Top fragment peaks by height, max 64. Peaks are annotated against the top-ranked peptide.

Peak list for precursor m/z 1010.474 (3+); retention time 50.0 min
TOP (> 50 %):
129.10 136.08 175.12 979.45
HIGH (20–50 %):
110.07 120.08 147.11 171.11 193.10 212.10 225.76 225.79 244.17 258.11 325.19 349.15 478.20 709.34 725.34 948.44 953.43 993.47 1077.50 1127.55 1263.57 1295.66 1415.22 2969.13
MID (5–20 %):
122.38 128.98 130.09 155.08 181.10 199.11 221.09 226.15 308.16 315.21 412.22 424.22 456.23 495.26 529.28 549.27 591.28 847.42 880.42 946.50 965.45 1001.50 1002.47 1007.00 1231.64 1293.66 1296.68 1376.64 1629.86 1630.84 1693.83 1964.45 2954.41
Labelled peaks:
129.10,y1-H2O
136.08,Y immonium
193.10,a2
325.19,int. PNI
110.07,H immonium
1263.57,y11
478.20,b4
349.15,b3
1077.50,y10
147.11,y1
948.44,y9
2954.41,y25-H2O
221.09,b2
424.22,y3
847.42,y8
130.09,y1-NH3
1376.64,y12
412.22,int. LSPN
549.27,y5-NH3
495.26,y4
First choice: GYQEVLSPNIYNM(+15.99)QLWETSGHAANYK (prob. 90%)
Mods: oxidation on M13
Elemental formula: C135H197N35O43S
Monoisotopic mass: 3028.4025 Da
Backbone bonds with an ion: 11 of 25
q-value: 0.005
Measured neutral mass: 3028.400 Da
Order not shown by the fragments: G1-Y2, V5-Q14, S19-A22, N24-Y25

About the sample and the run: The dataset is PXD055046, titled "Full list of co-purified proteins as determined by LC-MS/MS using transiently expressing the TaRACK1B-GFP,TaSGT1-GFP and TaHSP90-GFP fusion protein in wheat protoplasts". Species: Triticum aestivum. Recorded for this sample: material: protoplasts; genotype: transient expression of TaSGT1-GFP; treatment: bait TaSGT1-GFP; time: 16 h after transfection; extract: immunoprecipitation eluate. The protease here was trypsin. The experiment used HCD for fragmentation.